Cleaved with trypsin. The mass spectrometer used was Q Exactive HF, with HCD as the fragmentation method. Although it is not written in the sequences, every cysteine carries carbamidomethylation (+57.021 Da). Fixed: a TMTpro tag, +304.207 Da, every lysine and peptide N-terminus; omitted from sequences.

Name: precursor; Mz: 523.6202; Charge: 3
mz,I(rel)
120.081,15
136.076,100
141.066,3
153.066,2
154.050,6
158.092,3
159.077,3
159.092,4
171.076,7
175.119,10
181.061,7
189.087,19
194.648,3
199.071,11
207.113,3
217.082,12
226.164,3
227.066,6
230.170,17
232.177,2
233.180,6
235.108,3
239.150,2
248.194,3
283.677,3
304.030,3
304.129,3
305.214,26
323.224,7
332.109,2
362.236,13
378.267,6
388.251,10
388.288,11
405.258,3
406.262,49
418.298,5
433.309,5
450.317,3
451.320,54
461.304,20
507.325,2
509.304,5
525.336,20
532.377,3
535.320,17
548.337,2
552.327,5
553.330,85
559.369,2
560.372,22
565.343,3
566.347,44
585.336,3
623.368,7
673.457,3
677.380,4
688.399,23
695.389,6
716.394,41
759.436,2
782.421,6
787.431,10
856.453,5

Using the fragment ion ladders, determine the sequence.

Precursor m/z 523.6202, charge 3+, neutral mass 1567.839 Da.

Beginning at water plus a proton (19.018), read the y ions from the C-terminus:
y1 451.320: +432.302 = K(+304.21)
y2 566.347: +115.027 = D
y3 695.389: +129.042 = E
y4 782.421: +87.032 = S
Difference between MH+ and the last y ion: 786.43 = unidentified residues

b ions, from the N-terminus, starting at a proton (1.007):
b1 406.262: +405.255 = T with the terminal +304.21
b2 553.330: +147.068 = F
b3 716.394: +163.064 = Y
b4 787.431: +71.037 = A

Spectrum assigned to TFYASEDK (calc. 1567.838 Da).

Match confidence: 0.99
Marked peaks:
immonium F: 120.081
immonium Y: 136.076
internal AS-18: 141.066
internal AS: 159.077
internal SE-28: 189.087
internal SE-18: 199.071
internal YA-28: 207.113
internal SE: 217.082
y_1^2: 226.164
internal YA: 235.108
y_2^2: 283.677
tag ion: 305.214
internal SED: 332.109
a_1: 378.267
b_1: 406.262
y_1-18: 433.309
y_1: 451.320
a_2: 525.336
b_2-18: 535.320
y_2-18: 548.337
b_2: 553.330
y_2: 566.347
y_3-18: 677.380
a_3: 688.399
y_3: 695.389
b_3: 716.394
a_4: 759.436
y_4: 782.421
b_4: 787.431
b_5-18: 856.453